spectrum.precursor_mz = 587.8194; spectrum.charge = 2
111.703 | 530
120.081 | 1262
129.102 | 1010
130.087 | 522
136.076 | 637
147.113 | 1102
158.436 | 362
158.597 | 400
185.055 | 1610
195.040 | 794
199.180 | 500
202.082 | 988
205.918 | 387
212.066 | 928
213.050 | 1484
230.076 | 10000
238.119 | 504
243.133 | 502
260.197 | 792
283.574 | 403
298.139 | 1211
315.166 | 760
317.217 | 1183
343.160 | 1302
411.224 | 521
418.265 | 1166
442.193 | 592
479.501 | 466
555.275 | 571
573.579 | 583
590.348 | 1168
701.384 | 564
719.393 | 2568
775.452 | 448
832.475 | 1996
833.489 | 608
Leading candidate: DNLLEATTGIK
Probability correct: 99%
Other possibilities: -
Calculated monoisotopic mass: 1173.6241 Da | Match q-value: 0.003 | Observed mass: 1173.624 Da | Order not shown by the fragments: D1-N2, A6-T7
Peak identities: 147.11 = y(1); 260.20 = y(2); 317.22 = y(3); 418.27 = y(4); 590.35 = y(6); 719.39 = y(7); 832.48 = y(8); 230.08 = b(2); 343.16 = b(3); 129.10 = y(1)-H2O; 130.09 = y(1)-NH3; 701.38 = y(7)-H2O; 212.07 = b(2)-H2O; 213.05 = b(2)-NH3; 202.08 = a(2); 315.17 = a(3); 243.13 = internal LE

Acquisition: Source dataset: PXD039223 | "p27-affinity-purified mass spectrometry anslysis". Proteins were cut into peptides with trypsin. MS instrument: Q Exactive HF | fragmentation: HCD.